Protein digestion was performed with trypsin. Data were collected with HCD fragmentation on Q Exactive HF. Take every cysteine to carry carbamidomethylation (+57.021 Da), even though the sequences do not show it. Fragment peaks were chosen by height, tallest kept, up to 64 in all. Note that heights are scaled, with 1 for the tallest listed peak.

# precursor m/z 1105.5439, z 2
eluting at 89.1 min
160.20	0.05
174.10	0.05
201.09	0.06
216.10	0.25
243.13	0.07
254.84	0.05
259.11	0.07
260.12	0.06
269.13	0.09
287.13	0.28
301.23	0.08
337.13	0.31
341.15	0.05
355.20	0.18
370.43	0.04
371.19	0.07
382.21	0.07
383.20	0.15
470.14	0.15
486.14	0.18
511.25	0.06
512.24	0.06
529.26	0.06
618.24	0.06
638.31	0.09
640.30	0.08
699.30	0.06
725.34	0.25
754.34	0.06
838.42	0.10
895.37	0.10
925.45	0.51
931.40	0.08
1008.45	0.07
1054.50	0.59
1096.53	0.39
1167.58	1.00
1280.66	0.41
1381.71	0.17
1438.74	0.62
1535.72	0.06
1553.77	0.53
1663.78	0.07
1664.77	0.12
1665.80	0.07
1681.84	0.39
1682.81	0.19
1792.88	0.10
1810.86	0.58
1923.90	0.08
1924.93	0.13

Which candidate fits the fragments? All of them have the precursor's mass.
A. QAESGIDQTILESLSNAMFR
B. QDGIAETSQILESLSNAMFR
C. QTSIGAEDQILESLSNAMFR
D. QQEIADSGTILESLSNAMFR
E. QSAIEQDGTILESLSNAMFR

E: QSAIEQDGTILESLSNAMFR. Matched b and y ion counts: 8 for A, 7 for B, 7 for C, 9 for D and 14 for E.

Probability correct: 99%
Annotation:
216.10 → b2
243.13 → int IE
269.13 → b3-H2O
287.13 → b3
371.19 → int IEQ
382.21 → b4-H2O
383.20 → b4-NH3
511.25 → b5-H2O
512.24 → b5-NH3
529.26 → b5
638.31 → y5
640.30 → b6-NH3
725.34 → y6
754.34 → b7-H2O
838.42 → y7
925.45 → y8
1054.50 → y9
1096.53 → p-H2O++
1167.58 → y10
1280.66 → y11
1381.71 → y12
1438.74 → y13
1553.77 → y14
1810.86 → y16